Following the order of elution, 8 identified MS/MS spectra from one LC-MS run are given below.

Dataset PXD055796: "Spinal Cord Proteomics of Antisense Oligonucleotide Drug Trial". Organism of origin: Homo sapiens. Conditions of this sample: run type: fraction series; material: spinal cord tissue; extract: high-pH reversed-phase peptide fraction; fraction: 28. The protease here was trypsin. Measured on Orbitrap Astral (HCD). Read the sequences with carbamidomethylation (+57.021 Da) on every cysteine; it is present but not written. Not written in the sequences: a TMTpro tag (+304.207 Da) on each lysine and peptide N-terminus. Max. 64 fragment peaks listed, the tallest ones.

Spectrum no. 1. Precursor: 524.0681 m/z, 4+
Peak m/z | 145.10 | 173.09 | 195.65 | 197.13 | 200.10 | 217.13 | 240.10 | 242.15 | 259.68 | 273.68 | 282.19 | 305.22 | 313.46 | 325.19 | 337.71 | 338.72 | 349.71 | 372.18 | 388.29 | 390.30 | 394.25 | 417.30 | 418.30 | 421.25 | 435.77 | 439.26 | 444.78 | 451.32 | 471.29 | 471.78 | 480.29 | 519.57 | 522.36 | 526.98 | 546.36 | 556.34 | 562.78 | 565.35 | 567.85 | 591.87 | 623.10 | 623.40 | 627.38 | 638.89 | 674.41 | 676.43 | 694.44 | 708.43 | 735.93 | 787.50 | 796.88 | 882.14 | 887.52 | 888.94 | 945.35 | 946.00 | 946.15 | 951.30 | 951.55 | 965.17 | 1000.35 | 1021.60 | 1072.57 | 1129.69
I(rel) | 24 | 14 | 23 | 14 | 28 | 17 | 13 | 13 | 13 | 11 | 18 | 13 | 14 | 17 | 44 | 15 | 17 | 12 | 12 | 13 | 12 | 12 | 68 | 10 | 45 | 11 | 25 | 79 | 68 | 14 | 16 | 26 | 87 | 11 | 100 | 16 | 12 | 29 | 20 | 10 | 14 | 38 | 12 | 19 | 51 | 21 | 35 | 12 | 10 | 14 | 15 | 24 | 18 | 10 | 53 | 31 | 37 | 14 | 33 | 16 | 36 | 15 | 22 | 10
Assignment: IQQLTALGAAQATAK
Confidence: 99%
Not ruled out: n/a
Theoretical neutral mass: 2092.2501 Da | Species: Homo sapiens
Peak assignments:
internal GAA 200.10
internal ALG 242.15
intact tag 305.22
y_4-H2O++ 338.72
internal AQAT 372.18
a_1 390.30
b_1 418.30
y_1 451.32
precursor-H2O++++ 519.57
y_2 522.36
b_2 546.36
y_9++ 567.85
y_3 623.40
b_3 674.41
y_4-H2O 676.43
y_4 694.44
b_4 787.50
y_8 1021.60
b_8 1129.69

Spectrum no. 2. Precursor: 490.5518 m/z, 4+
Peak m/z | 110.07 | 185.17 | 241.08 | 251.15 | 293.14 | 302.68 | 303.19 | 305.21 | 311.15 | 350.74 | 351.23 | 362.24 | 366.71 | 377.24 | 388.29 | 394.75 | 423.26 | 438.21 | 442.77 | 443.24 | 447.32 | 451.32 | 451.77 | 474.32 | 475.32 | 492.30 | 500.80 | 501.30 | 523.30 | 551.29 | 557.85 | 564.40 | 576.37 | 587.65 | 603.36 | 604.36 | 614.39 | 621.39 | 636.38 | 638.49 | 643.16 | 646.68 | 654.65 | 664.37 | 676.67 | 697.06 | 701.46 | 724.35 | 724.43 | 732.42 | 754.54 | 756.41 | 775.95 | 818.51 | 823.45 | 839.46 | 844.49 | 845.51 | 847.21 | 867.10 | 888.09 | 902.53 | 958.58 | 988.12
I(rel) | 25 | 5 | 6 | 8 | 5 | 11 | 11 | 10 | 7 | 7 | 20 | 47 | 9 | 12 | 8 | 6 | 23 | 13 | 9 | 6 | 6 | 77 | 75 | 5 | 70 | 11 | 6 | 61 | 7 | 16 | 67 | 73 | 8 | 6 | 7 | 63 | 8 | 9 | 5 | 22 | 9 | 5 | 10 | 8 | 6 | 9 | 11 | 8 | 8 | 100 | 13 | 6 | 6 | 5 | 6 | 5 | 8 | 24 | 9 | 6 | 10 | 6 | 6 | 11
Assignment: GLEQLLVGGSHLK
Confidence: 99%
Not ruled out: n/a
Theoretical neutral mass: 1958.1810 Da | Species: Homo sapiens
Peak assignments:
immonium H 110.07
internal HL 251.15
intact tag 305.21
y_3++ 351.23
b_1 362.24
y_4++ 394.75
y_5++ 423.26
y_6-H2O++ 442.77
a_2 447.32
y_1 451.32
y_6++ 451.77
b_2 475.32
y_7-H2O++ 492.30
y_7++ 501.30
y_8++ 557.85
y_2 564.40
a_3 576.37
b_3 604.36
y_9++ 614.39
y_3 701.46
b_4 732.42
b_5 845.51
y_6 902.53
b_6 958.58

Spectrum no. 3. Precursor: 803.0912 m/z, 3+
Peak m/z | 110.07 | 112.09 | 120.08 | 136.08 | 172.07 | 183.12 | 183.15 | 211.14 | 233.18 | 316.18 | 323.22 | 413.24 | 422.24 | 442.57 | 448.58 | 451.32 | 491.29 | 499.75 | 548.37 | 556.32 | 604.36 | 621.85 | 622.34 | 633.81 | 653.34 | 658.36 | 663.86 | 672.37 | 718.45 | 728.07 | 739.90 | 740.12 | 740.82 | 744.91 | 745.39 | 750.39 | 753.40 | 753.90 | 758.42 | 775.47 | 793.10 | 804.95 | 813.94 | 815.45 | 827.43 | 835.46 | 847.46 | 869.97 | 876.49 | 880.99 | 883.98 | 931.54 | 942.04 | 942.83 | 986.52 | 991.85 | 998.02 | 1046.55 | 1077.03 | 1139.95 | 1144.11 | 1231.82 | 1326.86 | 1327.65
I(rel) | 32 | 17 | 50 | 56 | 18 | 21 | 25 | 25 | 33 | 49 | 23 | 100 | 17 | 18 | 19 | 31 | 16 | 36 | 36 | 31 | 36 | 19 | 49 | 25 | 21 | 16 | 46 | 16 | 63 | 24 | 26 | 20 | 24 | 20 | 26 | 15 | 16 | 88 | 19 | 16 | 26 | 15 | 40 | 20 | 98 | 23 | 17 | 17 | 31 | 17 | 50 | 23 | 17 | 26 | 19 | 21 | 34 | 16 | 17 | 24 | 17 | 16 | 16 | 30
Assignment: GKGEMMTYFLNGGPPLS
Confidence: 99%
Not ruled out: n/a
Theoretical neutral mass: 2406.2573 Da | Species: Homo sapiens
Peak assignments:
immonium F 120.08
immonium Y 136.08
y_3 316.18
y_4 413.24
b_5++ 556.32
b_6++ 621.85
b_7-NH3++ 663.86
b_7++ 672.37
b_8-H2O++ 744.91
b_8-NH3++ 745.39
b_8++ 753.90
b_9++ 827.43
b_10++ 883.98
b_13++ 998.02
b_14++ 1046.55

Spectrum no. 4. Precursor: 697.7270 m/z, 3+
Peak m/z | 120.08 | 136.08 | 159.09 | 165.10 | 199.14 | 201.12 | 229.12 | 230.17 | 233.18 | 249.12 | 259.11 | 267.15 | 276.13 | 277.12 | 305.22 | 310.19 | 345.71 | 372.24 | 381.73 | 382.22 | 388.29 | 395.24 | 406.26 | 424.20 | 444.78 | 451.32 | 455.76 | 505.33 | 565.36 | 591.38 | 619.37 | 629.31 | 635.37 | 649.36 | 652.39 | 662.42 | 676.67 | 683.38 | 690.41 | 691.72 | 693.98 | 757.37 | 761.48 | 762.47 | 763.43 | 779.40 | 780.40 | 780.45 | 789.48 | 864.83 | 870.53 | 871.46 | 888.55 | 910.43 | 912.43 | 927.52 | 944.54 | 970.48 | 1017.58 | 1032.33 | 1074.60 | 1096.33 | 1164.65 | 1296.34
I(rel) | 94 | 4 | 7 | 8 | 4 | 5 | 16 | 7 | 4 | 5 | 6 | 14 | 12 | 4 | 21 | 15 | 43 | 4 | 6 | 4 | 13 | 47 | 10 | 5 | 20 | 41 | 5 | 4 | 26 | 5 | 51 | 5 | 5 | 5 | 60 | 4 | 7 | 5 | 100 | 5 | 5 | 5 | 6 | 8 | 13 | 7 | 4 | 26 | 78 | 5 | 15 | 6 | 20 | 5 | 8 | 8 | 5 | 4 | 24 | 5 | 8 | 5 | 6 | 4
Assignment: TVNAVVEFFQSNK
Confidence: 99%
Not ruled out: n/a
Theoretical neutral mass: 2090.1657 Da | Species: Homo sapiens
Peak assignments:
immonium F 120.08
internal VV 199.14
internal VE-CO 201.12
internal VE 229.12
internal FQ 276.13
intact tag 305.22
y_4-H2O++ 381.73
y_4-NH3++ 382.22
b_1 406.26
y_1 451.32
b_2 505.33
y_2 565.36
a_3 591.38
b_3 619.37
y_3-NH3 635.37
y_3 652.39
a_4 662.42
b_4 690.41
precursor-H2O+++ 691.72
a_5 761.48
y_4-NH3 763.43
y_4 780.45
b_5 789.48
b_6-H2O 870.53
b_6 888.55
y_5 927.52
b_7 1017.58
y_6 1074.60
b_8 1164.65

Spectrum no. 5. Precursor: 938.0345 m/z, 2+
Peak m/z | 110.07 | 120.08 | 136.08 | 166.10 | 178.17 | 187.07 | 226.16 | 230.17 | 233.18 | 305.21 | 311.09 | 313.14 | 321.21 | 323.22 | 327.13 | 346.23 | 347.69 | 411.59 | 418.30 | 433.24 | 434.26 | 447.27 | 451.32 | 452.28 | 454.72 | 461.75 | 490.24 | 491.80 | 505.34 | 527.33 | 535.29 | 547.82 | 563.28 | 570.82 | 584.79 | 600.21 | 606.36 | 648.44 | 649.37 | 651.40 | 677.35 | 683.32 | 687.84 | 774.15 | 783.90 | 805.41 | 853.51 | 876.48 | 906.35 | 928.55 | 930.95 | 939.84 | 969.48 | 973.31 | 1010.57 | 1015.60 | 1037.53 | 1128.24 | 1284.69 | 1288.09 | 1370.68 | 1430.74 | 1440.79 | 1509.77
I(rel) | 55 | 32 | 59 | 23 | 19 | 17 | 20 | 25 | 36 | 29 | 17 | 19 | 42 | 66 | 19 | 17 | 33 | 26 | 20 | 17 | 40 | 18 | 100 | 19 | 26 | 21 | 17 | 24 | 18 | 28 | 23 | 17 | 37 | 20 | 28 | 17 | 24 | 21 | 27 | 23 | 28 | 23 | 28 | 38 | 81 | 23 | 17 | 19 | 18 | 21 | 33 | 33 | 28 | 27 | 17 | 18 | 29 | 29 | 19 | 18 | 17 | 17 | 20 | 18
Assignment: EGWQYLFPVK
Confidence: 90%
Not ruled out: n/a
Theoretical neutral mass: 1874.0588 Da | Species: Homo sapiens
Peak assignments:
immonium F 120.08
immonium Y 136.08
intact tag 305.21
b_1 434.26
y_1 451.32
a_3 649.37
b_3 677.35
b_4 805.41

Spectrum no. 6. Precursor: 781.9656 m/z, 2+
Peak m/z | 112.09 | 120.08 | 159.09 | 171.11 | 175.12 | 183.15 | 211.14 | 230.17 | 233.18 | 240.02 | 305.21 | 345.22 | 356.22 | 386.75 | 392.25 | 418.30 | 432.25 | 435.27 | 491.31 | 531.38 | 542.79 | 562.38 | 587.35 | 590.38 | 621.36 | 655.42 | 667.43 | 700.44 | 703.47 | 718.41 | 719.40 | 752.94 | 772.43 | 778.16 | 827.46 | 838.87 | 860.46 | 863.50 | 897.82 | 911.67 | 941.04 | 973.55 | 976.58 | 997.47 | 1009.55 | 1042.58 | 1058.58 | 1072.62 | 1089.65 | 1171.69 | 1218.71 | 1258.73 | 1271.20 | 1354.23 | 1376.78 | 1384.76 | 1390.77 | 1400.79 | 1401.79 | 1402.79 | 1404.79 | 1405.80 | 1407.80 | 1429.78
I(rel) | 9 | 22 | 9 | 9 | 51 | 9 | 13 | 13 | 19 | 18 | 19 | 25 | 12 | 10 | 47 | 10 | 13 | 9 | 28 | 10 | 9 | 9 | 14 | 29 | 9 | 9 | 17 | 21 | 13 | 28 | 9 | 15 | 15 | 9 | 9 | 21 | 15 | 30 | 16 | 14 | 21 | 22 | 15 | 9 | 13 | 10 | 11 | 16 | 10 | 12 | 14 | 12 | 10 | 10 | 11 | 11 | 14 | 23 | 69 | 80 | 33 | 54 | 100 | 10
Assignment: SVVLCLLEVAR
Confidence: 99%
Not ruled out: n/a
Theoretical neutral mass: 1561.9186 Da | Species: Homo sapiens
Peak assignments:
immonium R-NH3 112.09
y_1 175.12
intact tag 305.21
y_3 345.22
internal LLE 356.22
b_1 392.25
b_2 491.31
a_3 562.38
y_5 587.35
b_3 590.38
y_6 700.44
b_4 703.47
y_7 860.46
b_5 863.50
y_8 973.55
b_6 976.58
y_9 1072.62
b_7 1089.65
y_10 1171.69
b_8 1218.71

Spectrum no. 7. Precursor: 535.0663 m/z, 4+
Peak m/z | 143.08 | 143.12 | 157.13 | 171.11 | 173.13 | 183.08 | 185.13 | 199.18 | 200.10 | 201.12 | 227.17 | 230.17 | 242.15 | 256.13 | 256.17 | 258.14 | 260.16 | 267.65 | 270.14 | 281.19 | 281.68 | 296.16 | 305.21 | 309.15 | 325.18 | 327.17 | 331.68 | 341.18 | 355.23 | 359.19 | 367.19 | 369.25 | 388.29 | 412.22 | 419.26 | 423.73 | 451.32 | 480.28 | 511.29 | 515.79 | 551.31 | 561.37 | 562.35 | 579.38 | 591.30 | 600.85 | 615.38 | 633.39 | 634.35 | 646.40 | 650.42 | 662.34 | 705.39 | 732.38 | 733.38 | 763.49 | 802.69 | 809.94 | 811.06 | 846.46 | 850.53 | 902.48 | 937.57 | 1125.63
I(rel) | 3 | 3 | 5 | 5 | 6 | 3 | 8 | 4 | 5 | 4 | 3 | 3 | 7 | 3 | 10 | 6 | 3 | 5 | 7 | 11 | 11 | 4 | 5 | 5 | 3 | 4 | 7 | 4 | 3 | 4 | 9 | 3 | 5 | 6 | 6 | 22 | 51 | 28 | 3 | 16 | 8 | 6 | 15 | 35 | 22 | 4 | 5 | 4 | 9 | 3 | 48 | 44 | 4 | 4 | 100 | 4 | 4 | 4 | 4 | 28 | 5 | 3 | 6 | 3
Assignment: NDGAAILAAVSSIAQK
Confidence: 99%
Not ruled out: n/a
Theoretical neutral mass: 2136.2400 Da | Species: Homo sapiens
Peak assignments:
internal AA 143.08
internal AV-CO 143.12
internal AI-CO 157.13
internal AV 171.11
internal SI-CO 173.13
internal AI 185.13
internal IL-CO 199.18
internal AQ 200.10
internal SI 201.12
internal IL 227.17
internal AAV 242.15
internal AAI 256.17
internal AVS 258.14
y_2-NH3++ 281.68
intact tag 305.21
internal LAAV 355.23
internal SSIA 359.19
internal AAIL 369.25
b_1 419.26
y_1 451.32
y_2-H2O 561.37
y_2-NH3 562.35
y_2 579.38
b_3 591.30
y_3-NH3 633.39
a_4 634.35
y_10++ 646.40
y_3 650.42
b_4 662.34
a_5 705.39
b_5 733.38
y_4 763.49
b_6 846.46
y_5 850.53
y_6 937.57

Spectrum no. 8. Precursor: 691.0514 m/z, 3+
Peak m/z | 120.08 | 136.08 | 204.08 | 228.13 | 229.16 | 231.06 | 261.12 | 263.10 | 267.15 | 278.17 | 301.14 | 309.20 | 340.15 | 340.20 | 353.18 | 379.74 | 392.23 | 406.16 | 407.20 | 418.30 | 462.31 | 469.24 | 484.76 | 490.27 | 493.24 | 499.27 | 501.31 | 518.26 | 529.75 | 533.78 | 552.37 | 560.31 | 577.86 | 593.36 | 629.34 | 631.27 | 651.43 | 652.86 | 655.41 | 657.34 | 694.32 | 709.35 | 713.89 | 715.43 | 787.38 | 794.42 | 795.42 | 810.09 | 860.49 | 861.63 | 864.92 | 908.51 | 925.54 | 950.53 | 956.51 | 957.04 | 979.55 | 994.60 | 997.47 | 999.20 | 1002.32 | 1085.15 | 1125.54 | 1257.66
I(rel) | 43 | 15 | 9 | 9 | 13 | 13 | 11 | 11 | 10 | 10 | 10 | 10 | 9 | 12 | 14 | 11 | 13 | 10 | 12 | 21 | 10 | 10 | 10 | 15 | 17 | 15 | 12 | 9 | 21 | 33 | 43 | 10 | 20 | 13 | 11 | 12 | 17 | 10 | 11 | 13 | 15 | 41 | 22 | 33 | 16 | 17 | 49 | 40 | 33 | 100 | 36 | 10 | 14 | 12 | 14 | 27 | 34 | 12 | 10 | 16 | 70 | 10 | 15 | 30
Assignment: LFDDLAMFVYTK
Confidence: 99%
Not ruled out: n/a
Theoretical neutral mass: 2070.1357 Da | Species: Homo sapiens
Peak assignments:
immonium F 120.08
immonium Y 136.08
b_1 418.30
y_2 552.37
y_3 715.43
b_4 795.42
b_5 908.51
b_6 979.55
b_8 1257.66